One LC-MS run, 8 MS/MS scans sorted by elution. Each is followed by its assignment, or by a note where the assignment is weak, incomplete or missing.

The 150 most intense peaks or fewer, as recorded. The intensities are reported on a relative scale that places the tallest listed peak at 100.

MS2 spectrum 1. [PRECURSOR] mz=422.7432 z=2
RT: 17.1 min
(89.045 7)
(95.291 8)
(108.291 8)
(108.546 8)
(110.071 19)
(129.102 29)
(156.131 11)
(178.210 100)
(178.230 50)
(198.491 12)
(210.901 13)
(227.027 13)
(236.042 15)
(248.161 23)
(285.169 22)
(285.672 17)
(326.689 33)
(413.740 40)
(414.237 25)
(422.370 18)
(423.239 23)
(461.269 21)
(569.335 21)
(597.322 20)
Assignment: not identified

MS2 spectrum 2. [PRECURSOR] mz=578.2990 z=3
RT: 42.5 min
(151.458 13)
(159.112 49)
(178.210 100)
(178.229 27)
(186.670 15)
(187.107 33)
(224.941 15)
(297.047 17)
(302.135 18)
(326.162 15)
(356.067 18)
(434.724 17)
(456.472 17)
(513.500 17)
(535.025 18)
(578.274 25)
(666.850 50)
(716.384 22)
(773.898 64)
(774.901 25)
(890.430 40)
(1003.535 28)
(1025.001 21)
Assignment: SVDVSK[GG]LGASEKNER
Probability correct: 90%
Could also be: none in contention
Matched intensity: 41%; From protein: DnaJ homolog subfamily C member 1 (DNAJC1, Q96KC8)
Peak identities:
mz,ion
159.112,a2
187.107,b2
302.135,b3
666.850,y11²⁺
716.384,y12²⁺
773.898,y13²⁺
890.430,y8

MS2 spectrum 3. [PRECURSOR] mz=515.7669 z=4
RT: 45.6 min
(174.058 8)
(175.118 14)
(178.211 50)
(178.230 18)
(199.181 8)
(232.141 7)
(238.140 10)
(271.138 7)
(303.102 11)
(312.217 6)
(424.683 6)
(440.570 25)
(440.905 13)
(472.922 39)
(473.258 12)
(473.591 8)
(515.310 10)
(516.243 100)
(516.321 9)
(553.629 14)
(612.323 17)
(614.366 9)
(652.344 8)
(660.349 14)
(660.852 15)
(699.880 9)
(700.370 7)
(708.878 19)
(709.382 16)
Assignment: [Acetyl]-MEVK[GG]PPPGRPQPDSGRR
Probability correct: 90%
Could also be: none in contention
Matched intensity: 48%; From protein: Heterogeneous nuclear ribonucleoprotein A3 (HNRNPA3, P51991)
Peak identities:
mz,ion
174.058,b1
175.118,y1
238.140,y4²⁺
303.102,b2
440.570,y12³⁺
440.905,y12³⁺+i
472.922,y13³⁺
473.258,y13³⁺+i
473.591,y13³⁺+2i
553.629,y14³⁺
660.349,y12²⁺
660.852,y12²⁺+i
699.880,y13-H2O²⁺
700.370,y13-NH3²⁺
708.878,y13²⁺
709.382,y13²⁺+i

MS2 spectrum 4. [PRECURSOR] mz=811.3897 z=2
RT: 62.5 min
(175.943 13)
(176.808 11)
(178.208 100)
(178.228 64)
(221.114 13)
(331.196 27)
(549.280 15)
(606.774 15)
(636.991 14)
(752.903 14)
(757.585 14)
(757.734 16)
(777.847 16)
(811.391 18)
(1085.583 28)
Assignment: EVEMK[GG]GVWSMPSK
Probability correct: 60%
Could also be: something unlisted (40%)
Peak identities:
mz,ion
331.196,y3
549.280,y5
811.391,prec²⁺

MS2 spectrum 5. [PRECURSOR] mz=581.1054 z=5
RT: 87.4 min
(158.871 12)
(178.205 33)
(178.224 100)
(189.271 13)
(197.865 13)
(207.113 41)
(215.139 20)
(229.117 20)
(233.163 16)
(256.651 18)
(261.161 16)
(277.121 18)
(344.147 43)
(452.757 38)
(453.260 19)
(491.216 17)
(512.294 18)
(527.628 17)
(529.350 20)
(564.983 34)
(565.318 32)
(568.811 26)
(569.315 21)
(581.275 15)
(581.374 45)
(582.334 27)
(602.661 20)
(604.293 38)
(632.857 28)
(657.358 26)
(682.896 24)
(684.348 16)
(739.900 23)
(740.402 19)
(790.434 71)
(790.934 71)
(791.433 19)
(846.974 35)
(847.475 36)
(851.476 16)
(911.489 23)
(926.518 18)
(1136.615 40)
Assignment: LDDLFLESFEITDVKPLK[GG]GDHLSR
Probability correct: 90%
Could also be: none in contention
Matched intensity: 61%; From protein: RNA-binding protein PNO1 (PNO1, Q9NRX1)
Peak identities:
mz,ion
215.139,IT internal
229.117,b2
233.163,LF-CO internal
256.651,y4²⁺
261.161,LF internal
344.147,b3
491.216,DDLF internal
512.294,y4
564.983,y14³⁺
565.318,y14³⁺+i
568.811,y9²⁺
569.315,y9²⁺+i
581.374,KPLK[GG] internal
604.293,b5
632.857,y10²⁺
684.348,y6
739.900,y12²⁺
740.402,y12²⁺+i
790.434,y13²⁺
790.934,y13²⁺+i
791.433,y13²⁺+2i
846.974,y14²⁺
847.475,y14²⁺+i
911.489,y15²⁺
1136.615,y9

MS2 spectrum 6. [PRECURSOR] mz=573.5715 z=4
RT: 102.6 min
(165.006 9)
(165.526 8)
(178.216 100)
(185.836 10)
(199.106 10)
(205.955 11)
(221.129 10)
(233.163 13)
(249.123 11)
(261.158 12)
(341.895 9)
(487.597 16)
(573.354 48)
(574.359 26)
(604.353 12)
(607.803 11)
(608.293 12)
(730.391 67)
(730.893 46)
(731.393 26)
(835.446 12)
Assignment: LFTFLPLPEIDHIMQLHVK
Probability correct: 60%
Could also be: something unlisted (40%)
Peak identities:
mz,ion
233.163,a2
261.158,b2
604.353,b5-H2O
730.391,y12²⁺
730.893,y12²⁺+i
731.393,y12²⁺+2i
835.446,y14²⁺

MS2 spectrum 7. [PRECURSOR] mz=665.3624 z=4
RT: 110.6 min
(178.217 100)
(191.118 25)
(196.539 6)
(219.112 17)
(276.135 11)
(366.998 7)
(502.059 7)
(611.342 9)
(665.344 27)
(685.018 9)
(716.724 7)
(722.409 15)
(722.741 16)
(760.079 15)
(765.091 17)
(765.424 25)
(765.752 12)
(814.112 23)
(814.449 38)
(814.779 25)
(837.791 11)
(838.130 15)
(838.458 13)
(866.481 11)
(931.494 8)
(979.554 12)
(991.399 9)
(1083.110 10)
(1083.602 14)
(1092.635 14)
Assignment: FAFQAEVNRMMKLIINSLYKNK
Probability correct: 90%
Could also be: none in contention
Matched intensity: 61%; From protein: Endoplasmin (HSP90B1, P14625)
Peak identities:
mz,ion
191.118,a2
219.112,b2
276.135,FQ internal
722.409,y18³⁺
722.741,y18³⁺+i
765.091,y19³⁺
765.424,y19³⁺+i
765.752,y19³⁺+2i
814.112,y20³⁺
814.449,y20³⁺+i
814.779,y20³⁺+2i
837.791,y21³⁺
838.130,y21³⁺+i
838.458,y21³⁺+2i
866.481,y7
979.554,y8
1083.110,y18²⁺
1083.602,y18²⁺+i
1092.635,y9

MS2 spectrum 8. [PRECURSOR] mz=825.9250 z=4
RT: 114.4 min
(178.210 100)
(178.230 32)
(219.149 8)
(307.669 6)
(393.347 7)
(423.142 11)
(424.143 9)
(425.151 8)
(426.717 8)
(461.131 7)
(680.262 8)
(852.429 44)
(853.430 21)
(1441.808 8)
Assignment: FVTDLLLHFIK[GG]DQTC[Carbamidomethyl]YNIIPLYNSMK
Probability correct: 60%
Could also be: something unlisted (40%)
Peak identities:
mz,ion
219.149,a2
425.151,TC[Carbamidomethyl]Y internal
426.717,y7²⁺
852.429,y7
853.430,y7+i
1441.808,b11

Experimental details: Sample source (organism): Homo sapiens. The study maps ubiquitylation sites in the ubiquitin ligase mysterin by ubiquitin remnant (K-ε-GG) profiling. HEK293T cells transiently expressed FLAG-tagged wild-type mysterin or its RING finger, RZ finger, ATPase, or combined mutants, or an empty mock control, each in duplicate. Sample conditions: strain: HEK293T; material: cells; genotype: mysterin RING finger and RZ finger mutant (H4014N/H4509A) overexpression; extract: K-ε-GG ubiquitin remnant peptide enrichment. Digested with trypsin. Fragment spectra were generated by HCD and measured on Orbitrap Fusion Lumos.